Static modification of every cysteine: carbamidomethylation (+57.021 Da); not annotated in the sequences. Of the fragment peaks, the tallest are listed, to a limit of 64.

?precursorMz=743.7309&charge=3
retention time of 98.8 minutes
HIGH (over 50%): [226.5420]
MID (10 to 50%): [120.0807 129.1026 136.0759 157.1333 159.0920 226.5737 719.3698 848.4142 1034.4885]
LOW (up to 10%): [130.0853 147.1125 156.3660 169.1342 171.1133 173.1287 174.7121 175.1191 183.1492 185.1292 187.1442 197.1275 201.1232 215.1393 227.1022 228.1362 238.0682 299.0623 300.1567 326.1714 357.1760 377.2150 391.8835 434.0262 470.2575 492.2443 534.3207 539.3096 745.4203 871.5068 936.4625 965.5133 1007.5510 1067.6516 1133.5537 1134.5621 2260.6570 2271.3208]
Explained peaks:
ion	m/z
y1 +R	175.1191
y3 +TT	377.2150
y4 +D	492.2443
y6 +NL	719.3698
y7 +E	848.4142
y8 +W	1034.4885
y9 +V	1133.5537
y17^2+	965.5133
b2 +AL	185.1292
b3 +D	300.1567
b5 +LG	470.2575
a2	157.1333
GAV internal	228.1362
ENL internal	357.1760
Imm-W	159.0920
y9 iso1	1134.5621
Peptide call: ALDLGAVETLIVWENLDTTR
P(correct): 99%
Next best: none
PTMs: none
Elemental formula: C99H161N25O33
Cleavages seen: 10 of 19
Protein match: eRF1/Pelota-like N-terminal domain-containing protein (FOMPIDRAFT_1023889, S8FP44)
Order taken from the database: A1-L2, L4-G5, A6-I11, N15-L16

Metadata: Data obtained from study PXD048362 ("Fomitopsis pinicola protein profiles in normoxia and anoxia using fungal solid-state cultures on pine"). The sample was taken from Fomitopsis pinicola. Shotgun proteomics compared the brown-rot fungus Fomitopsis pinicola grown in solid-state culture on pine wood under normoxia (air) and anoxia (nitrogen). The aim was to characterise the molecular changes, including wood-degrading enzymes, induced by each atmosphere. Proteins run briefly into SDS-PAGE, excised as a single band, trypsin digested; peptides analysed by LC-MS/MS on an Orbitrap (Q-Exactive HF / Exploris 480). Peptides were generated by digestion with trypsin. Run on Orbitrap Exploris 480.